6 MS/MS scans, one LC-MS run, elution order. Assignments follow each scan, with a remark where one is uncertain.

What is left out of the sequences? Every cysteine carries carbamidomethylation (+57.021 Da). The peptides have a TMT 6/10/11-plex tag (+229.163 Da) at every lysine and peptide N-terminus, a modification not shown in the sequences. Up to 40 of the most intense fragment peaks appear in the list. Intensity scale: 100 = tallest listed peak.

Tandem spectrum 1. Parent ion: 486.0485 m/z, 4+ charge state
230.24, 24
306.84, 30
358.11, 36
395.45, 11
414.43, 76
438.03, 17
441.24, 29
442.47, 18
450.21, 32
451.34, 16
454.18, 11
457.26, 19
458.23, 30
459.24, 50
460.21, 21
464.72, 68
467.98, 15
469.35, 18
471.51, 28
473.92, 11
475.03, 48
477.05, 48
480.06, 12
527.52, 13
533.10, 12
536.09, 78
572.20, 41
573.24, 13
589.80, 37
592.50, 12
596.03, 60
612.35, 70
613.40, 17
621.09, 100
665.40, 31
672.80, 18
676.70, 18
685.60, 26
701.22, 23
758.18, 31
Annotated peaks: 306.84 = y5²⁺; 395.45 = y8³⁺; 414.43 = y9³⁺; 533.10 = y12³⁺; 536.09 = y7²⁺; 589.80 = b12³⁺; 592.50 = y8²⁺; 612.35 = y5; 613.40 = y5 M+1; 621.09 = y9²⁺; 665.40 = b8²⁺; 701.22 = b4; 758.18 = b5
Peptide: DN(deam)IQGITKPAIRR - low, 50%; or DNIQ(deam)GITKPAIRR - low, 45%
The doubt is over which residue is modified.

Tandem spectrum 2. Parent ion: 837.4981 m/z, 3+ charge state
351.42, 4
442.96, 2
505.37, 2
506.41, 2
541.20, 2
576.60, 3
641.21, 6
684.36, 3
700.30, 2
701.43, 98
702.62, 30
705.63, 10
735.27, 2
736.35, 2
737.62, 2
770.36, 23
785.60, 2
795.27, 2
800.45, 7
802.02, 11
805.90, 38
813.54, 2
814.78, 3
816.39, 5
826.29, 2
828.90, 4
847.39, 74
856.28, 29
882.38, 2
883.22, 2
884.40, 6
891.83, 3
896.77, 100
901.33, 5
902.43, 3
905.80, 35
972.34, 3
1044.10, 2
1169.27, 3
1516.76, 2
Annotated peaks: 684.36 = y4-NH3; 700.30 = b2; 701.43 = y4; 702.62 = y4 M+1; 705.63 = b9²⁺; 770.36 = b10²⁺; 795.27 = b3-H2O; 800.45 = y5; 805.90 = b11²⁺; 813.54 = b3; 847.39 = b12-NH3²⁺ or b12-H2O²⁺; 856.28 = b12²⁺; 901.33 = y6; 902.43 = y6 M+1; 905.80 = y15²⁺ or b13²⁺; 972.34 = y7
Peptide: KLIAPVAEEEATVPNNK - very high, 99%

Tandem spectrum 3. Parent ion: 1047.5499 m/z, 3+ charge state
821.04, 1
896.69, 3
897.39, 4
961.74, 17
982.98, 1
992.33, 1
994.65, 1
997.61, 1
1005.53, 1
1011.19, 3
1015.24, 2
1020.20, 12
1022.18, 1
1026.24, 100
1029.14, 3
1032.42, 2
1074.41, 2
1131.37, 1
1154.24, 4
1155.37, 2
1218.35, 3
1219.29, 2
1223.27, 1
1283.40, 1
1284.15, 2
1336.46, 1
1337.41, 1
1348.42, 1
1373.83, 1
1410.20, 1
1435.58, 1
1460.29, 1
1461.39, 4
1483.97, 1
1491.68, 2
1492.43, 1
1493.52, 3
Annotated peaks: 897.39 = b12²⁺; 961.74 = b13²⁺; 1218.35 = y10; 1219.29 = y10 M+1
Peptide: TNETGYQEAIVKEPEINTTLQM(ox)R selected as M+1 - high, 90%

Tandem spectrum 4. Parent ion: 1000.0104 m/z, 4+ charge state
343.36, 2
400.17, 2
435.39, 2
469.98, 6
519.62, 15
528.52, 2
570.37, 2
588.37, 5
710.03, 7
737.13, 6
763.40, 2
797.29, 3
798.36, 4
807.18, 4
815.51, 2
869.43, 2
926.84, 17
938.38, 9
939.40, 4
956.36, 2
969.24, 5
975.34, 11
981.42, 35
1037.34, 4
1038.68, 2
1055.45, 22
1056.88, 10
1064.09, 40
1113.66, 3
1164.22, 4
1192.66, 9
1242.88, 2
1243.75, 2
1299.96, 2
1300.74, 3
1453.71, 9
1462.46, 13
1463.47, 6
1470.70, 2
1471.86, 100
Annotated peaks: 588.37 = b4; 798.36 = b6; 869.43 = b7; 926.84 = b18-H2O²⁺; 938.38 = b8-H2O; 939.40 = b8-H2O M+1; 956.36 = b8; 975.34 = b19-H2O²⁺ or y24-H2O³⁺; 981.42 = y24³⁺; 1055.45 = b9; 1056.88 = b21²⁺; 1064.09 = y15²⁺; 1113.66 = y16²⁺; 1164.22 = y17²⁺; 1192.66 = y18²⁺; 1242.88 = y19²⁺; 1299.96 = b23²⁺; 1300.74 = y20²⁺; 1462.46 = y24-H2O²⁺; 1471.86 = y24²⁺
Peptide: TVGTPIASVPGSTN(deam)TGTVPGSEKDSDSMETEEK - low, 50%; or TVGTPIASVPGSTNTGTVPGSEKDSDSMETEEK selected as M+1 - very low, 35%; or other - very low, 15%
A deamidated peptide is hard to tell from a heavier isotope of the unmodified one.

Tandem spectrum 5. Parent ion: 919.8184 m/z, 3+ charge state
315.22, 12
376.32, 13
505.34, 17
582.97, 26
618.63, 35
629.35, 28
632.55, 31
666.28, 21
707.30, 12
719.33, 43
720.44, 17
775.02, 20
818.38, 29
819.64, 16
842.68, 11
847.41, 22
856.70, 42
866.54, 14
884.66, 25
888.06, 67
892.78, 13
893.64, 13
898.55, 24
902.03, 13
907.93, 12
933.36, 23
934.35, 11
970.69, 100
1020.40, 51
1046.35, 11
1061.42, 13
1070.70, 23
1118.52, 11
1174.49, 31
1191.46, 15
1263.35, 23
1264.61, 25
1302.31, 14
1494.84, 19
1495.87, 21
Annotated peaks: 315.22 = b3²⁺; 376.32 = y1; 505.34 = y2; 582.97 = b8²⁺; 618.63 = y3; 629.35 = b3; 632.55 = b9²⁺; 719.33 = y4; 720.44 = y4 M+1; 775.02 = b12²⁺; 818.38 = y5; 847.41 = b13-H2O²⁺; 856.70 = b13²⁺; 898.55 = y14-H2O²⁺; 907.93 = y14²⁺; 933.36 = y6; 934.35 = y6 M+1; 970.69 = b15²⁺; 1020.40 = b16²⁺; 1046.35 = y7; 1061.42 = b17-H2O²⁺; 1070.70 = b17²⁺; 1118.52 = b18-NH3²⁺ or b18-H2O²⁺; 1191.46 = b19²⁺; 1263.35 = b9; 1494.84 = y11; 1495.87 = y11 M+1
Peptide: RQN(deam)GEEGYVPTSYIDVTLEK - high, 95%

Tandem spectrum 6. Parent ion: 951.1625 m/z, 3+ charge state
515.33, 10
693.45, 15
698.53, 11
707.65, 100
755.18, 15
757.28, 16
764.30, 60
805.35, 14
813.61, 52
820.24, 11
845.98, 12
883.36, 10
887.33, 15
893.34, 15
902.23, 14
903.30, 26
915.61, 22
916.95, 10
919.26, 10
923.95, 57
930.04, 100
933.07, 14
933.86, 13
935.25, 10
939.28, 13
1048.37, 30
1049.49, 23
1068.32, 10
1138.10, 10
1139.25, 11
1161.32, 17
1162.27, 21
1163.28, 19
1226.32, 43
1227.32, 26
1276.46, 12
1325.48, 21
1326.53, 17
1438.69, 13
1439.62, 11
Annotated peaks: 707.65 = b11²⁺ or y20-H2O³⁺; 764.30 = b12²⁺; 813.61 = b13²⁺ or y23³⁺; 820.24 = y8; 845.98 = y16²⁺; 883.36 = b15-H2O²⁺; 893.34 = y17-H2O²⁺; 902.23 = y17²⁺; 1048.37 = b8; 1049.49 = b8 M+1; 1068.32 = y10; 1138.10 = b20²⁺; 1139.25 = y11; 1161.32 = b9; 1226.32 = y12; 1227.32 = y12 M+1; 1276.46 = b10; 1325.48 = y13; 1326.53 = y13 M+1; 1438.69 = y14; 1439.62 = y14 M+1
Peptide: LATPTYGDLN(deam)HLVSATM(ox)SGVTTSLR - high, 90%

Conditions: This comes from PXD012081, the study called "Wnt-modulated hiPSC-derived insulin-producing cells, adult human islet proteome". The biological material was derived from Homo sapiens. Experimental condition: run type: fraction series; material: hiPSC-derived pancreatic endocrine cells and adult pancreatic islets (mixed in TMT pool); extract: basic pH reversed-phase peptide fraction. Digestion of the proteins employed trypsin. The instrument was Orbitrap Fusion, and the fragmentation method was CID. MS2 resolution: low (0.5 m/z tolerance).